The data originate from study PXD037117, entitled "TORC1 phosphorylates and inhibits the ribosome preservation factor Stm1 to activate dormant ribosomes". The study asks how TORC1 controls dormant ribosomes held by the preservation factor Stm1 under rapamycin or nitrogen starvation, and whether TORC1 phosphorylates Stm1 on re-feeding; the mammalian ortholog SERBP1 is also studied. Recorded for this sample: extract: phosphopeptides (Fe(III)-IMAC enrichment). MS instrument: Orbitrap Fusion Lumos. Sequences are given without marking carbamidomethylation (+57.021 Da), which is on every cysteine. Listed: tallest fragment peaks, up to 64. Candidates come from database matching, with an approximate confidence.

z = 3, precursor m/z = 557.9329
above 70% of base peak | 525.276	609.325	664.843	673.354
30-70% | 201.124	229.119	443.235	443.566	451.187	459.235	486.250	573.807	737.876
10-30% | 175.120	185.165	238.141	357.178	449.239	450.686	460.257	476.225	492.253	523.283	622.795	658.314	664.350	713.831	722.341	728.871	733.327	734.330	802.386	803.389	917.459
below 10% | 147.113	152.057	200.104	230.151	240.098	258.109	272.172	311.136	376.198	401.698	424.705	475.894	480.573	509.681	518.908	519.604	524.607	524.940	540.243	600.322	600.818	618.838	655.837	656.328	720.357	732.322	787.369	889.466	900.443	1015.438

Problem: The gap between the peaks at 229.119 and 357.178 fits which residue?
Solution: A residue mass of 128.059, that of glutamine (Q), matches the observed gap of 128.059.

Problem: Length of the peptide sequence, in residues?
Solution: 14 residues in total.

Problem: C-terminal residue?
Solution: Arginine (R).

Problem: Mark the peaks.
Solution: 175.12 y(1) +R | 238.14 y(4)^2+ +SGR | 376.20 y(6)^2+ +FE | 1015.44 y(8) +PS[+79.9663] | 622.80 y(10)^2+ +TK | 658.31 y(11)^2+ +A | 722.34 y(12)^2+ +Q | 229.12 b(2) +VE | 357.18 b(3) +Q | 451.19 y(7)-NH3^2+ | 917.46 y(8)-H3PO4 | 459.24 y(8)-H3PO4^2+ | 523.28 y(9)-H3PO4^2+ | 573.81 y(10)-H3PO4^2+ | 609.33 y(11)-H3PO4^2+ | 673.35 y(12)-H3PO4^2+ | 713.83 y(12)-NH3^2+ | 737.88 y(13)-H3PO4^2+ | 201.12 a(2) | 525.28 precursor-H3PO4^3+ | 200.10 int. QA | 230.15 int. TK | 240.10 int. EQ-H2O | 258.11 int. EQ

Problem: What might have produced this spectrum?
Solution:
- VEQATKPS[+79.9663]FESGRR (90%)
- VEQATKPSFES[+79.9663]GRR (10%)

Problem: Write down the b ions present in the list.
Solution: b2 and b3.

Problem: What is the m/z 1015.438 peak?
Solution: m/z 1015.438 is identified as y(8), representing the last 8 residues (PSFESGRR), charge 1+.